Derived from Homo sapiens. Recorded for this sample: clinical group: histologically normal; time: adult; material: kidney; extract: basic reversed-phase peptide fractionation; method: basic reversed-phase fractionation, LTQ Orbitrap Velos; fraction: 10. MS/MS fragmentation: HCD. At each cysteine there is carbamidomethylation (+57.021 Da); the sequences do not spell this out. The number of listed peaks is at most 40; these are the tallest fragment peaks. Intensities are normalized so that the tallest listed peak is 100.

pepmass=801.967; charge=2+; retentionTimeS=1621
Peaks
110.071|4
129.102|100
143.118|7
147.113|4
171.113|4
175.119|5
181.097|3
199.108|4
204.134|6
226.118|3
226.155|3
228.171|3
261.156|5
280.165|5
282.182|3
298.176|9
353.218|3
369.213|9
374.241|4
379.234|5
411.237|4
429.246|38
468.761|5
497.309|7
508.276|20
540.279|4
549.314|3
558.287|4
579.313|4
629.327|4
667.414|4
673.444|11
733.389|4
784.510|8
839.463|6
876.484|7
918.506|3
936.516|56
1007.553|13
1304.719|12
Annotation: {"147.113": "y1 +K", "204.134": "y2 +G", "429.246": "y5 +PGA", "558.287": "y6 +E", "629.327": "y7 +A", "839.463": "y9 +PL", "936.516": "y10 +P", "468.761": "y10^2", "1007.553": "y11 +A", "1304.719": "y14 +PTV", "171.113": "b2 +AV", "497.309": "b5 +KPT", "667.414": "b7 +VA", "129.102": "y1-H2O", "540.279": "y6-H2O", "918.506": "y10-H2O", "282.182": "b3-NH3", "379.234": "b4-NH3", "143.118": "a2", "181.097": "PT-H2O internal", "199.108": "PT internal", "226.118": "PGA internal", "226.155": "KP internal", "228.171": "VK internal", "280.165": "PTV-H2O internal", "298.176": "PTV internal", "369.213": "PTVA internal", "508.276": "PPLAE internal"}
Call: AVKPTVAPPLAEPGAGK
Assignment confidence: very high, 99%
Alternatives: none found
PTMs: none | Matched intensity: 85% | Species: Homo sapiens | Neutral mass: 1601.919 Da | Order not shown by the fragments: A1-V2, P4-T5, P9-L10, P13-A15